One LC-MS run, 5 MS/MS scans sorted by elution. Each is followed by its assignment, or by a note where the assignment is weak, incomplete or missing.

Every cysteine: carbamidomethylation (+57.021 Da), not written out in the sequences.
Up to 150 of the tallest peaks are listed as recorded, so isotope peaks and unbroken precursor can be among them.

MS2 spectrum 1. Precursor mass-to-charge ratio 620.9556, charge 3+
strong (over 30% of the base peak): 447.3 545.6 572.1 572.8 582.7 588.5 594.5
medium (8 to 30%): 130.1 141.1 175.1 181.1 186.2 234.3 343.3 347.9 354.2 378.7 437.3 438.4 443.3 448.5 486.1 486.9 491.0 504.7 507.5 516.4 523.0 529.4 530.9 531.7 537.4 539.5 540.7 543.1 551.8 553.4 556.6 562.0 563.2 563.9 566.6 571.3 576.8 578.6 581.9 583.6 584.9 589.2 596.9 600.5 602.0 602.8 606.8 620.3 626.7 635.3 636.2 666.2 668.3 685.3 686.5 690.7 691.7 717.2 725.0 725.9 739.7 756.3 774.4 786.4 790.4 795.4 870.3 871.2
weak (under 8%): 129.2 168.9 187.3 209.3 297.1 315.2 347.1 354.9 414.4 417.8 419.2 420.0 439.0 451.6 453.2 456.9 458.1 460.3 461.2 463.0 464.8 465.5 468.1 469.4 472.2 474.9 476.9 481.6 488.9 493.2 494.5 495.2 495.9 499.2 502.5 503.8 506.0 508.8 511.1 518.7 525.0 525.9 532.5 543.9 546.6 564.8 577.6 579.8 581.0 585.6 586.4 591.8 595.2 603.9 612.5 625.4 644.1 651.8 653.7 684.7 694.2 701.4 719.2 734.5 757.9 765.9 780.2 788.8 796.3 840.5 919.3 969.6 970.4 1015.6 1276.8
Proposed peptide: ERESS[Phospho]IGEHAPGAERR [low] or ERES[Phospho]SIGEHAPGAERR [low]
These differ only in where the modification sits.
Protein match: Inhibitor of glycogen debranching 1 (IGD1, P43598)
Annotated peaks (first sequence): y(1) 175.1; y(7)++ 378.7; y(3)-NH3 443.3; y(8)++ 447.3; y(3) 460.3; y(15)-H3PO4+++ 545.6; b(9)++ 553.4; b(5)-H3PO4 or y(5)-NH3 571.3; y(15)-H2O+++ 572.1; y(11)++ 596.9; y(6)-NH3 668.3; y(6) 685.3; b(13)++ 701.4; y(7) 756.3; b(14)++ 765.9; b(8)-H3PO4 870.3; b(8)-H3PO4 isotope 871.2

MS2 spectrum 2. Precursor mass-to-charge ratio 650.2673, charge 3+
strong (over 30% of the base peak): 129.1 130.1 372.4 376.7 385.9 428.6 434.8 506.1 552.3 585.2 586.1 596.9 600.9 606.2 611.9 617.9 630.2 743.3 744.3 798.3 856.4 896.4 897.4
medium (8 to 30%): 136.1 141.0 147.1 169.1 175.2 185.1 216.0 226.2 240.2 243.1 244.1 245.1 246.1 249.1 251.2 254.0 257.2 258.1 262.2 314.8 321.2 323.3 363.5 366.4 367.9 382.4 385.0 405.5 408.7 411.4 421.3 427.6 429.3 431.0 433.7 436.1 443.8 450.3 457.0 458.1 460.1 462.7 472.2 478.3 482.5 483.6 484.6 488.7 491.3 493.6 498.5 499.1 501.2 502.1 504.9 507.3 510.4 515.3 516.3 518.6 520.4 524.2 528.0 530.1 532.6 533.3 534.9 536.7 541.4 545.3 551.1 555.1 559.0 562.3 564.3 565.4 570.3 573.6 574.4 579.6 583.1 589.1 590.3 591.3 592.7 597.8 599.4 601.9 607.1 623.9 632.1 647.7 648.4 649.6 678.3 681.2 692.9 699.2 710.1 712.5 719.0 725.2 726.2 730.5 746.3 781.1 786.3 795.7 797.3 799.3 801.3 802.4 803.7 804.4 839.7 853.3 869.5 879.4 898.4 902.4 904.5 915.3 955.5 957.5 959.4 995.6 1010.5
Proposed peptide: RT[Phospho]SSTDS[Phospho]VVIHDDNDK [moderate] or RTS[Phospho]STDS[Phospho]VVIHDDNDK [very low] or RTSS[Phospho]TDS[Phospho]VVIHDDNDK [very low] or RTSST[Phospho]DS[Phospho]VVIHDDNDK [very low]
These differ only in where the modification sits.
Protein match: Protein STU1 (STU1, P38198)
Annotated peaks (first sequence): a(1) or y(1)-H2O 129.1; y(1) 147.1; b(2)-H3PO4 240.2; y(2) 262.2; y(8)++ 478.3; y(4) 491.3; y(5) 606.2; y(5) isotope 607.1; prec-H3PO4+++ 617.9; b(6)-H3PO4 630.2; y(6) 743.3; y(6) isotope 744.3; b(7)-H3PO4 797.3; y(7) 856.4; y(8) 955.5

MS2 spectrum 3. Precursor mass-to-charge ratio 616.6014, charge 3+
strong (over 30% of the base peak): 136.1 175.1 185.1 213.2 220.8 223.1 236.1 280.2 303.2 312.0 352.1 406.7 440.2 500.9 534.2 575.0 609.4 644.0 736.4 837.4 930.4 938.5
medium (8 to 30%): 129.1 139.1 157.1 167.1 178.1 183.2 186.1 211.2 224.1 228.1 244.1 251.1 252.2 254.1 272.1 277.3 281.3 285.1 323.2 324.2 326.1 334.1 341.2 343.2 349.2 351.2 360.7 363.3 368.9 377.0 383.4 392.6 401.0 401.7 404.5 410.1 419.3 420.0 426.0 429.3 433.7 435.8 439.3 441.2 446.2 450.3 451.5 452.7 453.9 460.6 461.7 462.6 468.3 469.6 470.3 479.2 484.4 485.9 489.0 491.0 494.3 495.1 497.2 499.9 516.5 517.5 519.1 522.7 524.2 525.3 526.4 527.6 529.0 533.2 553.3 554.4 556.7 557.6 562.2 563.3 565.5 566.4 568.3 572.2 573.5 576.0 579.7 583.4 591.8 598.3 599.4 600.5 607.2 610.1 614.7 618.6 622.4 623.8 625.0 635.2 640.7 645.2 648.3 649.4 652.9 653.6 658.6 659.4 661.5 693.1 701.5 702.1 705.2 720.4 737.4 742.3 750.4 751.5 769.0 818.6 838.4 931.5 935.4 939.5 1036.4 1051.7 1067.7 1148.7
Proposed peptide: YSPSS[Phospho]PLTTNS[Phospho]IHQR [moderate] or YSPS[Phospho]SPLTTNS[Phospho]IHQR [very low] or YS[Phospho]PSSPLTTNS[Phospho]IHQR [very low] or YSPSS[Phospho]PLTT[Phospho]NSIHQR [very low]
These differ only in where the modification sits.
Protein match: Serine/threonine protein kinase KIN1 (KIN1, P13185)
Annotated peaks (first sequence): immonium Y 136.1; y(1) 175.1; y(3)++ 220.8; a(2) 223.1; b(2) 251.1; y(2) 303.2; b(7)++ 406.7; y(3) 440.2; y(3) isotope 441.2; y(12)+++ or y(13)-H3PO4+++ 500.9; y(4) 553.3; y(10)-H3PO4++ or y(9)++ 575.0; y(5)-H3PO4 622.4; y(10)++ 623.8; b(11)++ 648.3; y(5) 720.4; y(6)-H3PO4 736.4; y(6)-H3PO4 isotope 737.4; b(14)++ 837.4; y(7) 935.4; y(8) 1036.4

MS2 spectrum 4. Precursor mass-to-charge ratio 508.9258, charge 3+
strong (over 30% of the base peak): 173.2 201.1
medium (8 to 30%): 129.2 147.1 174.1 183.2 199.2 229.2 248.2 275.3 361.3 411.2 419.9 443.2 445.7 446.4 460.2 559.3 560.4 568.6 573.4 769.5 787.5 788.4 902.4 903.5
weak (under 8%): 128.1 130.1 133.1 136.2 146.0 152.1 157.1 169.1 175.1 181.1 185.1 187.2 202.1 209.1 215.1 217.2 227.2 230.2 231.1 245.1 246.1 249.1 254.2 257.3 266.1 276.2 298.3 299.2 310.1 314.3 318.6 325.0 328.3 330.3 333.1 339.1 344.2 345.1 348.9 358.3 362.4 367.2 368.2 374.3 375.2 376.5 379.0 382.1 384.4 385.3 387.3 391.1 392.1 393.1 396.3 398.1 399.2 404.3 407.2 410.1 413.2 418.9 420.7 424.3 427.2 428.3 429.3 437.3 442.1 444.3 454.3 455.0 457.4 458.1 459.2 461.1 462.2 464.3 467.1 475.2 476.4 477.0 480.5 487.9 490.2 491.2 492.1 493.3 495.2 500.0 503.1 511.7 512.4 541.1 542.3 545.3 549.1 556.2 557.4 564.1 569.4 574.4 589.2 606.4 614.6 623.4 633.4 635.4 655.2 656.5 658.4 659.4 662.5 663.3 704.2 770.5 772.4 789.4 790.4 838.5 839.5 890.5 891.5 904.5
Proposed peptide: SLLDCS[Phospho]PVQAVKK [very high]
Molecular formula: C62H110N17O23PS
Bond coverage: 8 of 12
Protein match: PHO85 cyclin-7 (PCL7, P40186)
Order not shown by the fragments: S1-L2, D4-C5, P7-V8, Q9-A10
Annotated peaks: y(1)-H2O 129.2; y(1) 147.1; a(2) 173.2; b(2)-H2O 183.2; b(2) 201.1; y(2) 275.3; b(3) 314.3; y(3) 374.3; b(4)-H2O 411.2; y(8)-H3PO4++ 419.9; y(5) 573.4; y(5) isotope 574.4; b(5) 589.2; y(7) 769.5; y(7) isotope 770.5

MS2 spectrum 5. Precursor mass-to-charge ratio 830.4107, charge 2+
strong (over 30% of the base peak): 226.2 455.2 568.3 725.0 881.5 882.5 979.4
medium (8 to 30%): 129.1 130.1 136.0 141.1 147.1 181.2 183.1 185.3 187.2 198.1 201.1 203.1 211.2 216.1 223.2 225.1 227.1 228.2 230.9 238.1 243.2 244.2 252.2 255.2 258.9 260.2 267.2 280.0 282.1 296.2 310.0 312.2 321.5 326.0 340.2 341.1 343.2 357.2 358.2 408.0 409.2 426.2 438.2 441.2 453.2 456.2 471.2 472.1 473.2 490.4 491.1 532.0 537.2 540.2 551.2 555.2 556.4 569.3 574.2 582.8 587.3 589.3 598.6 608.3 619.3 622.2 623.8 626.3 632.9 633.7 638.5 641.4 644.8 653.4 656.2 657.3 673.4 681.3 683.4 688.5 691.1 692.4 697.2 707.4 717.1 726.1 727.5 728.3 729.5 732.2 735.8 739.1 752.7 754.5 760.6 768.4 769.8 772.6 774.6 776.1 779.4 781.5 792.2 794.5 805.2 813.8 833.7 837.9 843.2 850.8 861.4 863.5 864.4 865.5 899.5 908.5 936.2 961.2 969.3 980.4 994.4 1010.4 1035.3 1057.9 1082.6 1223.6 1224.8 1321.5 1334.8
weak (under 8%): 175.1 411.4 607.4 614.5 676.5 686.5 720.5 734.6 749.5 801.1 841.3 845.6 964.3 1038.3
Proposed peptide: IPQNDIPQTES[Phospho]PLK [very high]
Molecular formula: C69H115N18O27P
Bond coverage: 8 of 13
Protein match: Mediator of RNA polymerase II transcription subunit 13 (SSN2, P38931)
Order not shown by the fragments: I1-P2, P7-S11
Annotated peaks: y(1)-H2O 129.1; y(1) 147.1; a(2) 183.1; b(2) 211.2; y(2) 260.2; y(3) 357.2; y(4)-H3PO4 426.2; b(4) 453.2; a(5) 540.2; b(5)-NH3 551.2; b(5) 568.3; b(5) isotope 569.3; y(5) or a(6) 653.4; y(12)-H3PO4++ 676.5; b(6) 681.3; y(13)-H3PO4++ 725.0; prec-H3PO4++ 781.5; y(8)-H3PO4 881.5; y(8) 979.4; y(8) isotope 980.4; y(11)-H3PO4 1223.6; y(11) 1321.5

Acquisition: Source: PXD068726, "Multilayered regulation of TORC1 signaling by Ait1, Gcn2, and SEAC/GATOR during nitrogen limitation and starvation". In terms of species, the sample is from Saccharomyces cerevisiae. Protease for the digest: trypsin. Spectra were acquired on Orbitrap Fusion Lumos. MS2 resolution: low (0.5 m/z tolerance).